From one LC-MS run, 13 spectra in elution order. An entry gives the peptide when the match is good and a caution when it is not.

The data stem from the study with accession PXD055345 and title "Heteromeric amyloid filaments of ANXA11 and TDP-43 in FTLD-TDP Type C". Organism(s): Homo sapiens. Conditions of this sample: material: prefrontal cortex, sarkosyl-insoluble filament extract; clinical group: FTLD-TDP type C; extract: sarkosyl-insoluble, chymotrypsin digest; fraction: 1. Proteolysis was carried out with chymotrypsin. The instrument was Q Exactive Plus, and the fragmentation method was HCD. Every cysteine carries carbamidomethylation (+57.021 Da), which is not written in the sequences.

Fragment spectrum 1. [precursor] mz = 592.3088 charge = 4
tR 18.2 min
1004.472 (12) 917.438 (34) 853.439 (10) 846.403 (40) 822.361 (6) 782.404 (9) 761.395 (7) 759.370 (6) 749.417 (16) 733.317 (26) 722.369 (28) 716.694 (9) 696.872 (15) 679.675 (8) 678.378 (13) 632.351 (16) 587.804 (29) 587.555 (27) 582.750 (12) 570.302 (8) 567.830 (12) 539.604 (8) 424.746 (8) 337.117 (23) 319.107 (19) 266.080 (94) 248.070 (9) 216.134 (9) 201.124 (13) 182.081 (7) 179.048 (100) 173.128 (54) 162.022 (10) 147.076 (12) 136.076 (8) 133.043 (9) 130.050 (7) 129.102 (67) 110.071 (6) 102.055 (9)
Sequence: unknown

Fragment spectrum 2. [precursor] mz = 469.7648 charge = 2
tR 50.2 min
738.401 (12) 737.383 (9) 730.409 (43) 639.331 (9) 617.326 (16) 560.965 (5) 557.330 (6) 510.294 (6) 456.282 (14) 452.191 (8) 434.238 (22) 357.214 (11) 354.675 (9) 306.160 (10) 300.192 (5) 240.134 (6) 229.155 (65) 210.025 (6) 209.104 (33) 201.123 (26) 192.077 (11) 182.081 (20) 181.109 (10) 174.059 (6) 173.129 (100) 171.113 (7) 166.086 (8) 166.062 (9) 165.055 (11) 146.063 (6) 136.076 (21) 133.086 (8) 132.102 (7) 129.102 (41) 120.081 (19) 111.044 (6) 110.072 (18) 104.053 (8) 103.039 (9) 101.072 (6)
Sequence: SLVEKVTY - very likely, 95%
Chemical formula: C43H71N9O14
Protein: Ryanodine receptor 2 (RYR2, Q92736)
Residues: 2031-2038
Explained peaks:
m/z 173.129: a2
m/z 201.123: b2
m/z 136.076: imm Y
m/z 182.081: y1
m/z 456.282: internal VEKV
m/z 738.401: y6
m/z 357.214: internal VEK
m/z 639.331: y5
m/z 557.330: b5
m/z 510.294: y4
m/z 300.192: b3

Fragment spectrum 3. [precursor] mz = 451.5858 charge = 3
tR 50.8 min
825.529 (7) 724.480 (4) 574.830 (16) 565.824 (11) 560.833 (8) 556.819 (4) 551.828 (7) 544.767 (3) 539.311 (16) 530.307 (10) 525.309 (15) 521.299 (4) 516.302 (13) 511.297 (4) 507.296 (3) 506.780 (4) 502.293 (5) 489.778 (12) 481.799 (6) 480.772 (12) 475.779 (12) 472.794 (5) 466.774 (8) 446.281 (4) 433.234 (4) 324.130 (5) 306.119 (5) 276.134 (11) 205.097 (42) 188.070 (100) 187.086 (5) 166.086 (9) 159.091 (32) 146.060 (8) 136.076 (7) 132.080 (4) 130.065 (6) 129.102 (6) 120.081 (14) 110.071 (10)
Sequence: EGHTKRVGIVAW - very likely, 90%
Chemical formula: C61H97N19O16
Protein: Coronin-1A (CORO1A, P31146)
Residues: 128-139
Explained peaks:
m/z 205.097: y1
m/z 159.091: imm W
m/z 574.830: b11^2
m/z 539.311: b10^2
m/z 480.772: b9-H2O^2
m/z 489.778: b9^2
m/z 565.824: b11-H2O^2
m/z 276.134: y2
m/z 110.071: imm H
m/z 530.307: b10-H2O^2
m/z 324.130: b3
m/z 187.086: y1-H2O
m/z 306.119: b3-H2O
m/z 433.234: b8^2

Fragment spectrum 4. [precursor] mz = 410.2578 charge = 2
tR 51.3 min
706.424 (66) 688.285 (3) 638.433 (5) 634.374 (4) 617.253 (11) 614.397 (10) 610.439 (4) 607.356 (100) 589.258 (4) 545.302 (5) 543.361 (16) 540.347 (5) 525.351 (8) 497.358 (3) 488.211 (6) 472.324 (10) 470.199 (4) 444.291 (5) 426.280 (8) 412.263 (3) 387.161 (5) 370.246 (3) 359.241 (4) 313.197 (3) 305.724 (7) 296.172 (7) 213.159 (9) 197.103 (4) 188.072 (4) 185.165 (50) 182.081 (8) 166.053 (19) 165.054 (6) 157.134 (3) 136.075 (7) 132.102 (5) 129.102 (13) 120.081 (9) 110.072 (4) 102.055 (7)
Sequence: IVGRVLY - very likely, 85%
Chemical formula: C39H66N10O9
Protein: Glutathione S-transferase 3, mitochondrial (MGST3, O14880)
Residues: 94-100
Explained peaks:
m/z 607.356: y5
m/z 706.424: y6
m/z 185.165: a2
m/z 213.159: b2
m/z 426.280: b4
m/z 182.081: y1
m/z 525.351: b5
m/z 136.075: imm Y
m/z 638.433: b6
m/z 610.439: a6
m/z 497.358: a5
m/z 313.197: internal VGR
Another precursor seems to contribute: RDDTEAAIRAL, charge 3, m/z 410.89; its peaks: y1 132.102, y3 359.241, b3 387.161, y4 472.324, b4 488.211, y5 543.361, y6 614.397, b5 617.253, b6 688.285

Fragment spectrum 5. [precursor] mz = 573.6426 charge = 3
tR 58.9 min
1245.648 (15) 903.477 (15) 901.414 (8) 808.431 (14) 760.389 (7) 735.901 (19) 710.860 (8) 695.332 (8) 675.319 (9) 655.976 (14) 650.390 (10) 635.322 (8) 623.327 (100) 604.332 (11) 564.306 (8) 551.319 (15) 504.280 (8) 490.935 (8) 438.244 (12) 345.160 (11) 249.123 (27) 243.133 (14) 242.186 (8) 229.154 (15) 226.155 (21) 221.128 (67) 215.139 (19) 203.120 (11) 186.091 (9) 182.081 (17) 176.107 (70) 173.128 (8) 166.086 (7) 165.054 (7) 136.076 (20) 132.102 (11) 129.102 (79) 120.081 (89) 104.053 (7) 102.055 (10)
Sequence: FTPKPPQDSAVIKAGY - very likely, 90%
Chemical formula: C80H123N19O23
Protein: Pleckstrin homology domain-containing family A member 1 (PLEKHA1, Q9HB21)
Residues: 182-197
Explained peaks:
m/z 623.327: y12^2
m/z 120.081: imm F
m/z 221.128: a2
m/z 249.123: b2
m/z 226.155: internal PK
m/z 136.076: imm Y
m/z 735.901: y14^2
m/z 182.081: y1
m/z 551.319: y5
m/z 1245.648: y12
m/z 650.390: y6
m/z 490.935: y14^3
m/z 242.186: internal IK

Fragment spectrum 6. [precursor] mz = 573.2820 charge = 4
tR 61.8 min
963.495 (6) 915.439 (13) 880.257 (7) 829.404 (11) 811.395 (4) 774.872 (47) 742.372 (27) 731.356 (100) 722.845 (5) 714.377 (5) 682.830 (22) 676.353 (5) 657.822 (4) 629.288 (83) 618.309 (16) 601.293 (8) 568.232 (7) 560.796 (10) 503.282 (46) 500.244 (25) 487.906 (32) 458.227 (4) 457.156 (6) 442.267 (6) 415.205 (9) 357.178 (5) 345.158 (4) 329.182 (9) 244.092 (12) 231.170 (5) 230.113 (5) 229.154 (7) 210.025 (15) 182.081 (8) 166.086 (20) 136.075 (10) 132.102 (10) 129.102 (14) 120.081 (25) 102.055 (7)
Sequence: REVDEISPEDDQRANRTLF - near certain, 99%
Chemical formula: C95H152N30O36
Protein: RNA-binding protein 15 (RBM15, Q96T37)
Residues: 359-377
Explained peaks:
m/z 731.356: y12^2
m/z 629.288: b5
m/z 774.872: y13^2
m/z 503.282: y8^2
m/z 487.906: y12^3
m/z 742.372: b6
m/z 500.244: b4
m/z 120.081: imm F
m/z 682.830: y11^2
m/z 166.086: y1
m/z 618.309: y10^2
m/z 244.092: internal DQ
m/z 829.404: b7
m/z 560.796: y9^2
m/z 415.205: b7^2
m/z 601.293: a5
m/z 102.055: imm E
m/z 457.156: internal PEDD
m/z 722.845: y12-NH3^2
m/z 714.377: a6
m/z 811.395: b7-H2O

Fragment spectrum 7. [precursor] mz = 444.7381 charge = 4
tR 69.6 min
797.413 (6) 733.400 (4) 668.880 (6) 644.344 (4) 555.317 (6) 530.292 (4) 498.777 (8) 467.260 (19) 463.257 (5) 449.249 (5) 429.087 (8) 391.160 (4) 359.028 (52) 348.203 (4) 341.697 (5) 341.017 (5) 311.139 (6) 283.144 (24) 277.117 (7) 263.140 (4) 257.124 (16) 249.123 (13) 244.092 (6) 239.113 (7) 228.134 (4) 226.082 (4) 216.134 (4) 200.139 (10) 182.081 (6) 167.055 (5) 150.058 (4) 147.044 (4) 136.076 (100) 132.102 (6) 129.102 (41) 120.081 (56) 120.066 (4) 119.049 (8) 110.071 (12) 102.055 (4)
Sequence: unidentified

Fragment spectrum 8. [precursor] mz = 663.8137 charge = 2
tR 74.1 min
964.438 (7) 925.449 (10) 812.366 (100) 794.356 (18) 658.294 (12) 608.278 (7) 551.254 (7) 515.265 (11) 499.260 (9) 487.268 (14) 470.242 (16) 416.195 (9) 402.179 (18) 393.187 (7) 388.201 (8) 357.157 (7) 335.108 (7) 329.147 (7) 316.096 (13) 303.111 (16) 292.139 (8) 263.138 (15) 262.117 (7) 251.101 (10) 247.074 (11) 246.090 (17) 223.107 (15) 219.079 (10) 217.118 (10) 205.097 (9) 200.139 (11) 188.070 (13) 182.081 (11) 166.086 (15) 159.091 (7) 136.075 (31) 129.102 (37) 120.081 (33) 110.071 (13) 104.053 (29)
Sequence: VGMNIPGHTGTGW - very likely, 90%
Chemical formula: C58H87N17O17S
Protein: ELAV-like protein 4 (ELAVL4, P26378)
Residues: 290-302
Explained peaks:
m/z 812.366: y8
m/z 129.102: a2
m/z 104.053: imm M
m/z 402.179: b4
m/z 794.356: y8-H2O
m/z 246.090: internal MN
m/z 303.111: internal GMN
m/z 487.268: a5
m/z 110.071: imm H
m/z 658.294: y6
m/z 515.265: b5
m/z 925.449: y9
m/z 205.097: y1
m/z 416.195: internal GMNI
m/z 292.139: internal PGH
m/z 262.117: y2
m/z 551.254: internal PGHTGT
m/z 393.187: internal PGHT
m/z 159.091: imm W

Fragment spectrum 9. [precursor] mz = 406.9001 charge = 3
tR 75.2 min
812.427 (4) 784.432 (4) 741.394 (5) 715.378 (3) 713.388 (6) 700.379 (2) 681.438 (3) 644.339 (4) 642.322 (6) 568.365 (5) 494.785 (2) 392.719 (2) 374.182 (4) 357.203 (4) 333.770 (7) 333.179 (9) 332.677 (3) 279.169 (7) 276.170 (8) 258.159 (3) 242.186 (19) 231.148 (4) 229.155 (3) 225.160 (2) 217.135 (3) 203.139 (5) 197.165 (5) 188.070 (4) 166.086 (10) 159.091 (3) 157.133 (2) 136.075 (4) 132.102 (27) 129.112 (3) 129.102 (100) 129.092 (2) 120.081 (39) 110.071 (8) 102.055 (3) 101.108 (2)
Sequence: unknown

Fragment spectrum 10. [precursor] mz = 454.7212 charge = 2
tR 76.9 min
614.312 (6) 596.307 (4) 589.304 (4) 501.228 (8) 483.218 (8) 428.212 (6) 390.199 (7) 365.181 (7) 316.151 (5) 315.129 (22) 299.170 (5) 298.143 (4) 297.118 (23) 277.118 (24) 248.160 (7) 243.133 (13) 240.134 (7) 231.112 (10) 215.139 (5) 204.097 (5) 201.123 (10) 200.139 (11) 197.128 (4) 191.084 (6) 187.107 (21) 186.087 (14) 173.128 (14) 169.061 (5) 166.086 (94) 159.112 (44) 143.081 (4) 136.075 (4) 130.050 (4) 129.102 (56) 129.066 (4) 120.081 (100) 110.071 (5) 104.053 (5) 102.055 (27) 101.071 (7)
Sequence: unknown

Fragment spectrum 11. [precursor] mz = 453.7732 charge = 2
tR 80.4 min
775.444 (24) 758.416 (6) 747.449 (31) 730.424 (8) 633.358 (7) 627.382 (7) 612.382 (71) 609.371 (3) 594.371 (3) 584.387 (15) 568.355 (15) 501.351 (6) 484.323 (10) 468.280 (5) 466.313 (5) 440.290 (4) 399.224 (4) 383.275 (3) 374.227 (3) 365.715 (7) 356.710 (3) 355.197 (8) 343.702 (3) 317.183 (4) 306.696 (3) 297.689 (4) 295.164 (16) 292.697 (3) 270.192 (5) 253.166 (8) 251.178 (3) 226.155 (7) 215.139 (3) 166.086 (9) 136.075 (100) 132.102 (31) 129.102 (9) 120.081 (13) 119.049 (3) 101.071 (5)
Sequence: IRITQYL - toss-up, 40%; or IRLTQYI - toss-up, 40%
The sequence fits with Ile and with Leu.
Explained peaks (first sequence):
m/z 136.075: imm Y
m/z 612.382: b5
m/z 747.449: a6
m/z 132.102: y1
m/z 775.444: b6
m/z 295.164: y2
m/z 584.387: a5
m/z 484.323: b4
m/z 253.166: b2-NH3
m/z 758.416: b6-NH3
m/z 101.071: imm Q
m/z 270.192: b2
m/z 466.313: b4-H2O
m/z 297.689: b5-H2O^2
m/z 306.696: b5^2
m/z 215.139: internal IT
m/z 594.371: b5-H2O
m/z 383.275: b3

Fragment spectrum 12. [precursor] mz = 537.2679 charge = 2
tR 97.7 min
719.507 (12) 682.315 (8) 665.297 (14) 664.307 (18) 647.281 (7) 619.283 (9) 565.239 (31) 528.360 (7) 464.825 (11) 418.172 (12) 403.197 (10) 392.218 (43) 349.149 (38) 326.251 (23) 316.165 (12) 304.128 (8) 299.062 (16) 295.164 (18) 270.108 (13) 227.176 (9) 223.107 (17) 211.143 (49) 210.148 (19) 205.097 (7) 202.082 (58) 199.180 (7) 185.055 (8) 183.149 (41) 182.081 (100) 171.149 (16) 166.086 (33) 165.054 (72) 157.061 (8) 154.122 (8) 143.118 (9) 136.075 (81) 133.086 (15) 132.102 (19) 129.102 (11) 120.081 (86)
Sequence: SNFVSFPLY - very likely, 95%
Chemical formula: C53H72N10O14
Protein: Heat shock protein 75 kDa, mitochondrial (TRAP1, Q12931)
Residues: 278-286
Explained peaks:
m/z 182.081: y1
m/z 120.081: imm F
m/z 136.075: imm Y
m/z 202.082: b2
m/z 211.143: internal PL
m/z 392.218: y3
m/z 183.149: internal PL-CO
m/z 349.149: b3
m/z 295.164: y2
m/z 664.307: b6-H2O
m/z 665.297: b6-NH3
m/z 682.315: b6
m/z 185.055: b2-NH3

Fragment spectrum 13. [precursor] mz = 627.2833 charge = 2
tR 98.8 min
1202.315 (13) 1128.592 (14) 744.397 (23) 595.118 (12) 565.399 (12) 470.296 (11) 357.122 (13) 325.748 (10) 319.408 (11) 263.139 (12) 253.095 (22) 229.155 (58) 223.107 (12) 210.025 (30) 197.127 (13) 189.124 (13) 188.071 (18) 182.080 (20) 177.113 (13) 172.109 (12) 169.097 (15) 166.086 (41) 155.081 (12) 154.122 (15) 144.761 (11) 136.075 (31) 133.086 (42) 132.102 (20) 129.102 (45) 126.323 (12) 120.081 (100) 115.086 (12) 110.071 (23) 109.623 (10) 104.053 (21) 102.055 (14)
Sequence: not identified